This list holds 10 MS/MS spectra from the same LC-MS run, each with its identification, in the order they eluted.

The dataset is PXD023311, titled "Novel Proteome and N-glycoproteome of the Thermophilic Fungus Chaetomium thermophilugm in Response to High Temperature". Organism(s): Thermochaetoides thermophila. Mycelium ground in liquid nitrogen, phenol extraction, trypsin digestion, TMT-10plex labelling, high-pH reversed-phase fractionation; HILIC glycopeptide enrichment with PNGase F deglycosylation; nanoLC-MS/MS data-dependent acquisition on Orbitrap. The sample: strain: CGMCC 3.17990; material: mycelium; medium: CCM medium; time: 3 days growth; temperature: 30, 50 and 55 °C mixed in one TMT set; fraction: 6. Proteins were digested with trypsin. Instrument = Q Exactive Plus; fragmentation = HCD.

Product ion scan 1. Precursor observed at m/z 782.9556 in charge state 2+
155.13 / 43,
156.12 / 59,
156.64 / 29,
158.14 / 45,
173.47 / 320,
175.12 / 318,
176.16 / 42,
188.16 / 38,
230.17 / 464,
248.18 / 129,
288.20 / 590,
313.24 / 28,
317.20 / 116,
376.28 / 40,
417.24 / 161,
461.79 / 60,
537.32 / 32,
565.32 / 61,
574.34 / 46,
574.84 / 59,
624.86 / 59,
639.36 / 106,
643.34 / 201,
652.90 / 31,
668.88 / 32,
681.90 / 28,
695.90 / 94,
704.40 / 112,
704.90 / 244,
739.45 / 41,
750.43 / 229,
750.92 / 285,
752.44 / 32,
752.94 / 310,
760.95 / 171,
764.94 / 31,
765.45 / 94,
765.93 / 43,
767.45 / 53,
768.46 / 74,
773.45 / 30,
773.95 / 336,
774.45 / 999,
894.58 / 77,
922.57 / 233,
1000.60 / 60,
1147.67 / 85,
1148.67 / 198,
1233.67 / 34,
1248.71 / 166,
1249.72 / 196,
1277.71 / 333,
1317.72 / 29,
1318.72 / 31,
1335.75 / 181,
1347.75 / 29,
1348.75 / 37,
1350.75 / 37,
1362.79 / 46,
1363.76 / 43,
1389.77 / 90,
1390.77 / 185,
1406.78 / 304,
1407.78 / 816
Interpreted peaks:
y1	175.12
cleaved tag	230.17
y2	288.20
b1	317.20
y3	417.24
b4++	461.79
a3	537.32
b3	565.32
y7++	574.34
b6++	574.84
y8++	624.86
b7++	639.36
y5	643.34
b8++	695.90
p-H2O++	773.95
p-NH3++	774.45
a4	894.58
b4	922.57
y6	1000.60
y7	1147.67
b6	1148.67
y8	1248.71
a7	1249.72
b7	1277.71
First choice: [TMT6plex]-STFK[TMT6plex]PEELR (0.99)
Residues whose order the peaks leave open: P5-E6

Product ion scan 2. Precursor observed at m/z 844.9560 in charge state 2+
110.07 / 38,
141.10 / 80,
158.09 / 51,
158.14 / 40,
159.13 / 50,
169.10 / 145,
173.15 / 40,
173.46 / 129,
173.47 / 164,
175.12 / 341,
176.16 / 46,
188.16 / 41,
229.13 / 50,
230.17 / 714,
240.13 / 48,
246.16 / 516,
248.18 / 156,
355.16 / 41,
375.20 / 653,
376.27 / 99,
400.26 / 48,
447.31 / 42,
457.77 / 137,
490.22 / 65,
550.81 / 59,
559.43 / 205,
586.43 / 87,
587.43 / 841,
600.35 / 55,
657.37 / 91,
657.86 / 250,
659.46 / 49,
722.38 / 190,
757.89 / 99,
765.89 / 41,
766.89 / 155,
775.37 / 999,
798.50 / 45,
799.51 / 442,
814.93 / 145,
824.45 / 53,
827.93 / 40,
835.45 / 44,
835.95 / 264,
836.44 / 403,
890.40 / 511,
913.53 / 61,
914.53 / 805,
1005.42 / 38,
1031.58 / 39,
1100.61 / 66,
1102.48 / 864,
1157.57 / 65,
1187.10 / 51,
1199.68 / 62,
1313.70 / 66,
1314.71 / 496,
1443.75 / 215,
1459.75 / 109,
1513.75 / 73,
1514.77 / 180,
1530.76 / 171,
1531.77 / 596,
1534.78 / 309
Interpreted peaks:
y1-NH3	158.09
y1	175.12
y2-NH3	229.13
cleaved tag	230.17
y2	246.16
y3	375.20
y4	490.22
b5++	550.81
a1	559.43
b1	587.43
b6++	600.35
b7++	657.86
b8++	722.38
b9++	757.89
y6	775.37
b3	799.51
p-H2O++	835.95
p-NH3++	836.44
y7	890.40
b4	914.53
y8	1005.42
b5	1100.61
y9	1102.48
b6	1199.68
b7	1314.71
b8	1443.75
b9	1514.77
First choice: [TMT6plex]-K[TMT6plex]PDDWVDEAR (0.99)
Residues whose order the peaks leave open: none

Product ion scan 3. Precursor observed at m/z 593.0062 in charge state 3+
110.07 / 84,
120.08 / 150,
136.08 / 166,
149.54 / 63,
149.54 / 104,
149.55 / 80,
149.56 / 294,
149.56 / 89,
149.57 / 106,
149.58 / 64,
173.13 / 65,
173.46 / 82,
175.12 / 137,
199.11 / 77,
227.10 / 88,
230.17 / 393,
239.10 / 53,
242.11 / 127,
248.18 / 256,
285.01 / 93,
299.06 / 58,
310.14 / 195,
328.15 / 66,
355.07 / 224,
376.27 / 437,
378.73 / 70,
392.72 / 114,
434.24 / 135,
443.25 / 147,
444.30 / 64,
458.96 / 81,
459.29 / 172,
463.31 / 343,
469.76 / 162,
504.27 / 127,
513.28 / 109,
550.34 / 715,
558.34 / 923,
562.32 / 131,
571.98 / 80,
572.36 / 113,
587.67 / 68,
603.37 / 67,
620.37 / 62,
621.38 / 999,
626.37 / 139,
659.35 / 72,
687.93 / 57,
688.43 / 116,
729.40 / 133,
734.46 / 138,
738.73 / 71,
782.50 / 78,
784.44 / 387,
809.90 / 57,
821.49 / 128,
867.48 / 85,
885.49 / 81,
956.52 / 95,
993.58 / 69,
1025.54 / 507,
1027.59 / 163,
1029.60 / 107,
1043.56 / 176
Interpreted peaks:
int PE-CO	199.11
int PE	227.10
cleaved tag	230.17
int PET-H2O	310.14
int PET	328.15
y1	376.27
b2	444.30
y2	463.31
y3	550.34
b3	558.34
y4-H2O	603.37
y4	621.38
y5	734.46
b5	784.44
y6	821.49
b6-H2O	867.48
b6	885.49
b7	956.52
y8	993.58
b8-H2O	1025.54
b8	1043.56
First choice: [TMT6plex]-TLNPETASIASSK[TMT6plex] (0.99)
Residues whose order the peaks leave open: T1-L2, P4-E5

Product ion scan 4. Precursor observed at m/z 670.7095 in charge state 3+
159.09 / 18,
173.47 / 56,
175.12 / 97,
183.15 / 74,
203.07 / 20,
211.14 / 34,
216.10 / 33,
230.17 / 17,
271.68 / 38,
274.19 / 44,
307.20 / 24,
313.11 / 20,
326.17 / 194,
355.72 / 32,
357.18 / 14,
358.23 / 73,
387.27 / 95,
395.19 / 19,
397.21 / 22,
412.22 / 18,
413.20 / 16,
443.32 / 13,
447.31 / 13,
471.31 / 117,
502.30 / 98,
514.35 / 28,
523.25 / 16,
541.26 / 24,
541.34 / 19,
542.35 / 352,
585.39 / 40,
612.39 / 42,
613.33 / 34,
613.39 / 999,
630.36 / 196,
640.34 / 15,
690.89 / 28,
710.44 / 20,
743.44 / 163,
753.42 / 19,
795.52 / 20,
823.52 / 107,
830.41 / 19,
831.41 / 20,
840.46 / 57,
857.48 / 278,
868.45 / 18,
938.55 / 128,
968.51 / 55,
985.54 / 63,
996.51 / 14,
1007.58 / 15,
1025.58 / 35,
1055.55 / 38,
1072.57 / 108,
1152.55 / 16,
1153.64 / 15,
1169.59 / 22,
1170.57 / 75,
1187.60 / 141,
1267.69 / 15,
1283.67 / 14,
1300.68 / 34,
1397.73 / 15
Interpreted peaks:
y1	175.12
int PL-CO	183.15
int DS	203.07
int PL	211.14
int SQ	216.10
cleaved tag	230.17
y2	274.19
int PLD	326.17
int LQD	357.18
b1	358.23
y3	387.27
int APLD	397.21
int PLDS	413.20
a2	443.32
b2	471.31
y4	502.30
a3	514.35
int PLDSQ	541.26
b3	542.35
a4	585.39
y5-NH3	613.33
b4	613.39
y5	630.36
b5	710.44
y6	743.44
a6	795.52
b6	823.52
y7-NH3	840.46
y7	857.48
b7	938.55
y8-NH3	968.51
y8	985.54
b8-H2O	1007.58
b8	1025.58
y9-NH3	1055.55
y9	1072.57
b9	1153.64
y10-H2O	1169.59
y10-NH3	1170.57
y10	1187.60
b10	1267.69
y11-NH3	1283.67
y11	1300.68
y12	1397.73
First choice: [TMT6plex]-QLAAPLDSQNLQDLVR (0.99)
Residues whose order the peaks leave open: none

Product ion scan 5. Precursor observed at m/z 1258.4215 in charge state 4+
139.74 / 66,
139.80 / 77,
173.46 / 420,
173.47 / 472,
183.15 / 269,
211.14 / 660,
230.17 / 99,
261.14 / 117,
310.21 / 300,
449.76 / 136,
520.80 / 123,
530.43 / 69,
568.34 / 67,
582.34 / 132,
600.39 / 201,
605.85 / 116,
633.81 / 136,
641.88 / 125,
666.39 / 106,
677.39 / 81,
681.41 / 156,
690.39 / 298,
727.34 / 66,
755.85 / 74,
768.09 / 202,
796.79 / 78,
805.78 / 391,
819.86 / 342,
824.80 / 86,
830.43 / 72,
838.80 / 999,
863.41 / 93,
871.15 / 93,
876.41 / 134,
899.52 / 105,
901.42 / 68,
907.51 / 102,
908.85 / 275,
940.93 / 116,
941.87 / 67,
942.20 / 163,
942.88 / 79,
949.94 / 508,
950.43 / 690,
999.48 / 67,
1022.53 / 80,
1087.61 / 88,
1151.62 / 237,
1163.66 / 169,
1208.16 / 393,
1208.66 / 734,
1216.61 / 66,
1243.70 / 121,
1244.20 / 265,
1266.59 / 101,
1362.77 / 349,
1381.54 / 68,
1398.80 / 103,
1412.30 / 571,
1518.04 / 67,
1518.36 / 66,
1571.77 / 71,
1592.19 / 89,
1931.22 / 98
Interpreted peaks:
cleaved tag	230.17
y2	261.14
int LVP	310.21
b9++	582.34
b11++	666.39
int PPK[TMT6plex]E	681.41
b17+++	768.09
b18+++	805.78
b19+++	838.80
b20+++	871.15
y14++	901.42
int PPK[TMT6plex]EPE	907.51
b21+++	908.85
y15-H2O++	940.93
b22+++	941.87
b22+++ isotope	942.20
y15++	949.94
y15++ isotope	950.43
y16++	999.48
b17++	1151.62
b9	1163.66
b18++	1208.16
b18++ isotope	1208.66
b10-NH3	1243.70
b21++	1362.77
b22++	1412.30
First choice: [TMT6plex]-NRPAVPVAEPAPEK[TMT6plex]EEELVPLVPLVPPK[TMT6plex]EPEDEDGEGEIE (0.90)
Residues whose order the peaks leave open: N1-E9, P10-A11, P12-E17, P23-L24, P27-E38, I39-E40

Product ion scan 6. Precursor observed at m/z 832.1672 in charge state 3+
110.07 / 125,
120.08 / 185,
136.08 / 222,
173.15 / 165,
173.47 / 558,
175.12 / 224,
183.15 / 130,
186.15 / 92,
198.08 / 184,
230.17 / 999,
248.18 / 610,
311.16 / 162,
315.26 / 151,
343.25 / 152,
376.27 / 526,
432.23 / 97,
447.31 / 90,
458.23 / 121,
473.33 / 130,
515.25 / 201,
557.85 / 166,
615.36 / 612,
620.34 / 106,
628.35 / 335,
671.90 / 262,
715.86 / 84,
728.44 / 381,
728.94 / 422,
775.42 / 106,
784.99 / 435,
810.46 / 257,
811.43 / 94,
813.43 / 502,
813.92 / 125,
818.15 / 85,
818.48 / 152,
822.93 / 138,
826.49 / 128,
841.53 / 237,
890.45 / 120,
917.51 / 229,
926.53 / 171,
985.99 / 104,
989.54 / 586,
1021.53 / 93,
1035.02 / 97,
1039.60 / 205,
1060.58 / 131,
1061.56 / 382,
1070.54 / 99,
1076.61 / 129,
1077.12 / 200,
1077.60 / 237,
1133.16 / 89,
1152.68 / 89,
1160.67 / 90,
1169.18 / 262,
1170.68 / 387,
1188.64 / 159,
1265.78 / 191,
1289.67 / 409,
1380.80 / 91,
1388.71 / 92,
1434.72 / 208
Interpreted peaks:
immonium H	110.07
immonium Y	136.08
y1	175.12
cleaved tag	230.17
a1	315.26
b1	343.25
b6++	557.85
b7++	615.36
b8++	671.90
b9++	728.44
b9++ isotope	728.94
b10++	784.99
y7	813.43
p-NH3+++	826.49
b11++	841.53
y8	926.53
y9	1039.60
y17++	1076.61
y17++ isotope	1077.12
y10	1152.68
y11	1265.78
y12	1380.80
First choice: [TMT6plex]-IAVEK[TMT6plex]DDLLILPAGIYHR (0.90)
Residues whose order the peaks leave open: A2-D6, P12-H17

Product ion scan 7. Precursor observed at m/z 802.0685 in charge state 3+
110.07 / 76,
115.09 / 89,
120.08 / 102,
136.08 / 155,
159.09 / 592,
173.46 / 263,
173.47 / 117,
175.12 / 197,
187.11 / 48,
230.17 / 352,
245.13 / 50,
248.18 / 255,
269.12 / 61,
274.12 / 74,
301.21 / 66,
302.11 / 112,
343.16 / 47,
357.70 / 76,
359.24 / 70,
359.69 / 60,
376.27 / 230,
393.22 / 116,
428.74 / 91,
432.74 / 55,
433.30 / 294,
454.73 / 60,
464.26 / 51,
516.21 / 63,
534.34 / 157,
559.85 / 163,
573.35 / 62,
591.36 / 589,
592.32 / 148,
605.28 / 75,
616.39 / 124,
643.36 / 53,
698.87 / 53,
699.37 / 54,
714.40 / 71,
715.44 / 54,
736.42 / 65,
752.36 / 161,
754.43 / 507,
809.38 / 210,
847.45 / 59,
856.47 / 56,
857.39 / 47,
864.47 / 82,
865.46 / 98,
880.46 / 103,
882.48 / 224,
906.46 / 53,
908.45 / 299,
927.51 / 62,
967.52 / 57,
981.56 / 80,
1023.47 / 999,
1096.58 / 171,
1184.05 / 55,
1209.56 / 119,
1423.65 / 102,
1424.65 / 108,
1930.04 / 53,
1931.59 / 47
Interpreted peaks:
immonium F	120.08
immonium Y	136.08
immonium W	159.09
cleaved tag	230.17
int DW-CO	274.12
b1	301.21
int DW	302.11
int DVQ	343.16
y1	376.27
y6-H2O++	432.74
y2	433.30
int DWVD	516.21
y3	534.34
y4-H2O	573.35
y4	591.36
y5-H2O	736.42
b5	752.36
y5	754.43
b6	809.38
y6-H2O	864.47
y6-NH3	865.46
a7	880.46
y6	882.48
b7	908.45
y7	981.56
b8	1023.47
y8	1096.58
b9	1209.56
b11	1423.65
b11 isotope	1424.65
First choice: [TMT6plex]-ASGFC[Carbamidomethyl]GVDWVDVQYGTGK[TMT6plex] (0.99)
Residues whose order the peaks leave open: S2-C5

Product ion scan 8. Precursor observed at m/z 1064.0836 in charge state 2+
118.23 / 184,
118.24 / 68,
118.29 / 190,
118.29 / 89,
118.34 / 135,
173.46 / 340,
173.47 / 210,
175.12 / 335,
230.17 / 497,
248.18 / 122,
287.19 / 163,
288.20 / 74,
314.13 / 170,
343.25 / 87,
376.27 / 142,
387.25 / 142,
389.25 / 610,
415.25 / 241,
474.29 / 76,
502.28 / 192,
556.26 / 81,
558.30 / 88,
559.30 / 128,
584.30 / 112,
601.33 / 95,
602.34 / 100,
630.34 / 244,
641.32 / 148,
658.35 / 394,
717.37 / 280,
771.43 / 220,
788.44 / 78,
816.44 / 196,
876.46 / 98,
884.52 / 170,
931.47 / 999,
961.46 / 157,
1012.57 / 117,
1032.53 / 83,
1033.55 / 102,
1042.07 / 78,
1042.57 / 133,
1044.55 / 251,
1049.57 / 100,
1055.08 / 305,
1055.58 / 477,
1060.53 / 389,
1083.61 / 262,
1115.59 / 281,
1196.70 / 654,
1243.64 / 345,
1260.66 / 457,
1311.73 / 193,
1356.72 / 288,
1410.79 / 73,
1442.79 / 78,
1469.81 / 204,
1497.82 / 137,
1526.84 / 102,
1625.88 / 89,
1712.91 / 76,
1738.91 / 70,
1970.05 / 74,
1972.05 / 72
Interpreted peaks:
y1	175.12
cleaved tag	230.17
b1	287.19
y2	288.20
int PDT	314.13
a2	387.25
y3	389.25
b2	415.25
a3	474.29
b3	502.28
b4	559.30
y5-NH3	584.30
y5	601.33
a5	602.34
b5	630.34
y6-NH3	641.32
y6	658.35
b6	717.37
y7	771.43
a7	788.44
b7	816.44
y8	884.52
b8	931.47
y9	1012.57
b9	1044.55
p-H2O++	1055.08
p-NH3++	1055.58
y10	1083.61
b10	1115.59
y11	1196.70
b11	1243.64
y12	1311.73
b12	1356.72
y13	1410.79
b13	1469.81
y14	1497.82
b14	1526.84
y16	1625.88
y17	1712.91
b16	1738.91
First choice: [TMT6plex]-GQSGASVDIAQILGPDTLR (0.99)
Residues whose order the peaks leave open: P15-D16

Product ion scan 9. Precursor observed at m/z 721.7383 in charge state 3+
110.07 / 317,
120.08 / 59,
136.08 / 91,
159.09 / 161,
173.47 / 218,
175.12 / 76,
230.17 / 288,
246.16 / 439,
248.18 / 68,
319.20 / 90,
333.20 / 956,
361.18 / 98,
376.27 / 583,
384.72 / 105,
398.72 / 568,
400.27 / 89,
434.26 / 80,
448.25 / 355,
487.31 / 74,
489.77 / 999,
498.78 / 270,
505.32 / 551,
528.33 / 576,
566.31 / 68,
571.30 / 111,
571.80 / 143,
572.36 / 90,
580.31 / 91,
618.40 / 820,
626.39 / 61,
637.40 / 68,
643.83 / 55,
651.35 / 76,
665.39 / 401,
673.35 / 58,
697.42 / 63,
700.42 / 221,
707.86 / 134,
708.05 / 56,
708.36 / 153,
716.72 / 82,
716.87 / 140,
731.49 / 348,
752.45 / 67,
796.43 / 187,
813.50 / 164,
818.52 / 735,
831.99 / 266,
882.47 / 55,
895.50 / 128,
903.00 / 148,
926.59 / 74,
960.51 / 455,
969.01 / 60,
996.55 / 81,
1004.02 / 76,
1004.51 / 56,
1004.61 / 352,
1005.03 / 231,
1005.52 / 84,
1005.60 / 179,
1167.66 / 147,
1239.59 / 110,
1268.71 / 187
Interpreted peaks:
immonium H	110.07
immonium Y	136.08
immonium W	159.09
cleaved tag	230.17
b4++	333.20
y1	376.27
b5++	398.72
b2	400.27
b6++	448.25
y2-H2O	487.31
b7-H2O++	489.77
b7++	498.78
y2	505.32
b3	528.33
b8-H2O++	571.30
b8-H2O++ isotope	571.80
b8++	580.31
y3	618.40
a4	637.40
b4	665.39
b9++	673.35
b10-H2O++	707.86
b10-H2O++ isotope	708.36
b10++	716.87
y4	731.49
b5	796.43
y5	818.52
y12++	882.47
b6	895.50
b7	996.55
y7	1167.66
y8	1268.71
First choice: [TMT6plex]-AVQHMVTYWSILEK[TMT6plex] (0.99)
Residues whose order the peaks leave open: A1-V2

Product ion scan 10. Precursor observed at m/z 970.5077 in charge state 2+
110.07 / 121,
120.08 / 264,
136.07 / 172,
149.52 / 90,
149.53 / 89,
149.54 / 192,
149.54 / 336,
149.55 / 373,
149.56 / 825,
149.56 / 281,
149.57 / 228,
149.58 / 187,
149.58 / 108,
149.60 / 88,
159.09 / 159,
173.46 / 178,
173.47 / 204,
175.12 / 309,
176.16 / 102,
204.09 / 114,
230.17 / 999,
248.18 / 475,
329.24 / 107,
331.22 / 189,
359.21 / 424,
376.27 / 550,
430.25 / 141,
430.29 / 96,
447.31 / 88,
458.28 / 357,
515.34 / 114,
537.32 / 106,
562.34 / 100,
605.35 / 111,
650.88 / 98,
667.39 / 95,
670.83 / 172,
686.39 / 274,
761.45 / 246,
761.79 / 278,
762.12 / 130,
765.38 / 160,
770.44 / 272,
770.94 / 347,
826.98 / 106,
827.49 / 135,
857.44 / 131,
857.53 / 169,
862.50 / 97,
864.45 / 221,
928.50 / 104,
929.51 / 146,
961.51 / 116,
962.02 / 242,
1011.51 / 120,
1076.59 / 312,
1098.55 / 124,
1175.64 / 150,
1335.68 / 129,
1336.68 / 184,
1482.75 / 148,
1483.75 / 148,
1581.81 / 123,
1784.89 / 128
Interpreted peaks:
immonium F	120.08
y1	175.12
cleaved tag	230.17
a1	331.22
b1	359.21
a2	430.29
b2	458.28
b3	605.35
b4	765.38
b5	864.45
y9	929.51
p-H2O++	961.51
p-H2O++ isotope	962.02
b6	1011.51
y10	1076.59
b7	1098.55
y11	1175.64
y12	1335.68
y12 isotope	1336.68
y13	1482.75
y13 isotope	1483.75
y14	1581.81
First choice: [TMT6plex]-EVFC[Carbamidomethyl]VFSGQGVVNLR (0.90)
Residues whose order the peaks leave open: G8-L14